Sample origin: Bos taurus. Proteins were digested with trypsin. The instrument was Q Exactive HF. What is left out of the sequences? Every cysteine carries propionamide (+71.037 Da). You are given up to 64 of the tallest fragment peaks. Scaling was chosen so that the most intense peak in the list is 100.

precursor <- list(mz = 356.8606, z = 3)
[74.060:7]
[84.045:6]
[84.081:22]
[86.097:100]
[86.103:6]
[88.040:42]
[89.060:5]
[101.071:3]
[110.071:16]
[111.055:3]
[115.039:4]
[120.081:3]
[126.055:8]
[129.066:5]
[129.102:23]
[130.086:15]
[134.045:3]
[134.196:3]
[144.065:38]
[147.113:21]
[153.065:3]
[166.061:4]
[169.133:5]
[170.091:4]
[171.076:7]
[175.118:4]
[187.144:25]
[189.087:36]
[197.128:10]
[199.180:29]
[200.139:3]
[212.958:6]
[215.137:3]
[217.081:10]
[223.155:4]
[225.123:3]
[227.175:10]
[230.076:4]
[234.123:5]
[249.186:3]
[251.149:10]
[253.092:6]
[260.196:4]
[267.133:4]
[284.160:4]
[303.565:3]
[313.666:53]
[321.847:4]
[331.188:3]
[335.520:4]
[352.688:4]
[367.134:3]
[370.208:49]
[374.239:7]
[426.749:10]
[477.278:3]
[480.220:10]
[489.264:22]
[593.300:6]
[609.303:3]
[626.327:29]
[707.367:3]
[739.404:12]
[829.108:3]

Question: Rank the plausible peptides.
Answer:
1. DTILHDNLK, probability 0.99

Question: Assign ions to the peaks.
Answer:
ion	m/z
y1 2+	74.060
imm K-NH3	84.081
imm L/I	86.097
a1	88.040
imm H	110.071
y1-H2O	129.102
y1-NH3	130.086
y1	147.113
internal TI-CO	187.144
a2	189.087
internal TI-H2O	197.128
internal IL-CO	199.180
internal TI	215.137
b2	217.081
internal LH-CO	223.155
internal IL	227.175
internal DN	230.076
internal LH	251.149
internal HD	253.092
y2	260.196
y5 2+	313.666
internal HDN	367.134
y6 2+	370.208
y3	374.239
y7 2+	426.749
y8 2+	477.278
internal LHDN	480.220
y4	489.264
y5-NH3	609.303
y5	626.327
y6	739.404

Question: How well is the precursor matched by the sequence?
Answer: The m/z calculates to 356.8610, so the error is -1.1 ppm.

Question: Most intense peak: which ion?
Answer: You are looking at imm L/I at m/z 86.097, which corresponds to the immonium ion of leucine or isoleucine.

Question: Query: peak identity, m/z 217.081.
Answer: That peak, m/z 217.081, is b2: the first 2 residues (DT), charge 1+.